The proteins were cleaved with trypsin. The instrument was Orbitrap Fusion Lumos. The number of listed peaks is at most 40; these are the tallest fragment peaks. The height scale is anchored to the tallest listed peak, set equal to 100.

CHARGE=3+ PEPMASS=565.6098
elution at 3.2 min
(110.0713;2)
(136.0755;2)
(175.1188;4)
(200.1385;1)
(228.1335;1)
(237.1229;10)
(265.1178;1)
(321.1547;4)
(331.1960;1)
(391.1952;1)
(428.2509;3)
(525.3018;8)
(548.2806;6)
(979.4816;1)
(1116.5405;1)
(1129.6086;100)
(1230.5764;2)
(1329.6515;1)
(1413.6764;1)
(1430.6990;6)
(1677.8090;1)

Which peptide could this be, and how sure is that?
TYTVNHETSHPPPSK [99%]

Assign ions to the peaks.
[(110.0713, "H immonium"), (136.0755, "Y immonium"), (237.1229, "a2"), (265.1178, "b2"), (331.1960, "y3"), (428.2509, "y4"), (525.3018, "y5"), (979.4816, "y9"), (1116.5405, "y10"), (1230.5764, "y11"), (1329.6515, "y12"), (1413.6764, "y13-NH3"), (1430.6990, "y13")]

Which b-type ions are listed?
b2.